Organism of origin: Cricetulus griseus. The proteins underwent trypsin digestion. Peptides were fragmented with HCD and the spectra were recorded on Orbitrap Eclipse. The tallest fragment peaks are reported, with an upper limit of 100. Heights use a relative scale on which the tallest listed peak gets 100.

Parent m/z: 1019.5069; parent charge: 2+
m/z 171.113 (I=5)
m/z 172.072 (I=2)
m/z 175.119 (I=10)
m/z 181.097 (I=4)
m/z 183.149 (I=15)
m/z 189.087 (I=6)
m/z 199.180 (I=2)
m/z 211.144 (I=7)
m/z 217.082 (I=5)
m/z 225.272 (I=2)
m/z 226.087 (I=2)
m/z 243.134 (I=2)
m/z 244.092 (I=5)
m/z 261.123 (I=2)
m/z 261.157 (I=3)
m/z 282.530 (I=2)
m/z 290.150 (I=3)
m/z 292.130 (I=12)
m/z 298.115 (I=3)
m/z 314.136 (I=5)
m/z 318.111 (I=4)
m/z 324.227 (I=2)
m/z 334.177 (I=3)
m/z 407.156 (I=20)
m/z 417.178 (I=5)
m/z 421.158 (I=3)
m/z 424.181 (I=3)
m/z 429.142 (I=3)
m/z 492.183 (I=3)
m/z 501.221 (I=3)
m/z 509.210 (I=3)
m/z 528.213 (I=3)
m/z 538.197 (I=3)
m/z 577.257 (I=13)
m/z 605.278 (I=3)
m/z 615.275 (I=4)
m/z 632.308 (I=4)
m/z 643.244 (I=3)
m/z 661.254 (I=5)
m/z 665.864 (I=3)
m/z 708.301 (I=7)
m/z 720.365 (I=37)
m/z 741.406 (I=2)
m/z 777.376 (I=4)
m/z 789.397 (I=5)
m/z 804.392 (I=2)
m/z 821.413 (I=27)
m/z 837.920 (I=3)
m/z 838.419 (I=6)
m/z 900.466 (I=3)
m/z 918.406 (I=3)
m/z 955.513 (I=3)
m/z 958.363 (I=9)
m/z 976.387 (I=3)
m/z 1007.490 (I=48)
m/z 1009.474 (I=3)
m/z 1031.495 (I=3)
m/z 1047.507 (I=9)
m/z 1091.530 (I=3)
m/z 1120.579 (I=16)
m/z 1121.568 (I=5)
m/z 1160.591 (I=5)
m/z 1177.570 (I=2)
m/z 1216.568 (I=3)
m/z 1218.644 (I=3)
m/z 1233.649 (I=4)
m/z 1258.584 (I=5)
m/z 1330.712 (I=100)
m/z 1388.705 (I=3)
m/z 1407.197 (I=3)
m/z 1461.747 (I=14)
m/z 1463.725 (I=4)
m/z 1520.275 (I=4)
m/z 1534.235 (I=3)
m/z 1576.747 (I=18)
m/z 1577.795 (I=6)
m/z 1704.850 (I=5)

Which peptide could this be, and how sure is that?
1. AVYQDMPLIWTPGYLDR (0.99)

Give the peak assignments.
171.113: b2, 175.119: y1, 183.149: int(PL-CO), 211.144: int(PL), 244.092: int(QD), 290.150: y2, 292.130: int(YQ), 324.227: int(PLI), 334.177: b3, 407.156: int(YQD), 538.197: int(YQDM), 577.257: b5, 665.864: y11++, 708.301: b6, 720.365: y6, 804.392: y7-NH3, 821.413: y7, 1007.490: y8, 1120.579: y9, 1233.649: y10, 1330.712: y11, 1461.747: y12, 1704.850: y14

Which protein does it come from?
Small ribosomal subunit protein mS27 (Mrps27, G3HIT8), residues 242 to 258.

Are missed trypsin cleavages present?
No, none.

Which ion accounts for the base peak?
The peak at m/z 1330.712 is assigned to y11, which represents the last 11 residues (PLIWTPGYLDR), charge 1+.

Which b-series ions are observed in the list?
b2, b3, b5 and b6.